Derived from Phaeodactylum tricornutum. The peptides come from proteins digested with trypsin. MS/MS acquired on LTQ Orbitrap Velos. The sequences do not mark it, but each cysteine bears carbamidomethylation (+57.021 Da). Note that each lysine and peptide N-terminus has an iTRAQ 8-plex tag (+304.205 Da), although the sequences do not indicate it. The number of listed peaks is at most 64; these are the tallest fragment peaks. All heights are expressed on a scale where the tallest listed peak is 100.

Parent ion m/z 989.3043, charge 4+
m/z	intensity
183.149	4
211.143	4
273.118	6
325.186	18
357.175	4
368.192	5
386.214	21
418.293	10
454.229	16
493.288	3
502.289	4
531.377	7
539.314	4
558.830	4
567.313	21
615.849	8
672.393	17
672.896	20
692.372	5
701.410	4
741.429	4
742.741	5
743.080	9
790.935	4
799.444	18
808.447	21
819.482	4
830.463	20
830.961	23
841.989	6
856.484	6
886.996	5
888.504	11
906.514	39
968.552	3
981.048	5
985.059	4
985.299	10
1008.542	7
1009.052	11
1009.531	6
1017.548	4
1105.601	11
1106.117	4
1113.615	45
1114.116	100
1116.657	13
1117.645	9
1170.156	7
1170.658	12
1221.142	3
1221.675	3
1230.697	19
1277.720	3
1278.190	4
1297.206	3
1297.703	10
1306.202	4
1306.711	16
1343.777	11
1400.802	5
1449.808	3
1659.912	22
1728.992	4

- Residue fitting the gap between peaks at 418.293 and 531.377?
  The separation is 113.084, consistent with leucine or isoleucine (L/I) at residue mass 113.084.

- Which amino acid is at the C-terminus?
  Arginine, symbol R.

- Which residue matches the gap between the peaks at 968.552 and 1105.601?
  Here the gap is 137.049, a match for histidine (H) with its residue mass of 137.059.

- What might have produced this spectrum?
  {"ILSGSGSPLNIGNTLPLNEIPLGSSIHNIELIPNR": "almost certain"}

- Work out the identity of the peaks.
  386.214: y3
741.429: y6
968.552: y8
1105.601: y9
1449.808: y13
1659.912: y15
830.463: y15²⁺
886.996: y16²⁺
1008.542: y18²⁺
1113.615: y20²⁺
742.741: y20³⁺
1170.156: y21²⁺
1277.720: y23²⁺
1306.202: y24²⁺
418.293: b1
531.377: b2
819.482: b6
906.514: b7
1116.657: b9
1230.697: b10
1343.777: b11
1400.802: b12
1728.992: b15
1297.206: y24-H2O²⁺
1297.703: y24-NH3²⁺
888.504: b7-H2O
985.059: p-NH3⁴⁺
183.149: internal-PL-CO
211.143: internal-PL
273.118: internal-GNT
325.186: internal-PLN
357.175: internal-LNE
454.229: internal-PLNE
567.313: internal-PLNEI
743.080: y20³⁺+i
830.961: y15²⁺+i
1009.052: y18²⁺+i
1114.116: y20²⁺+i
1170.658: y21²⁺+i

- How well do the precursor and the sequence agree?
  With a calculated m/z of 989.3046, the error comes to -0.3 ppm.

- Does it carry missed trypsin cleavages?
  Zero missed sites.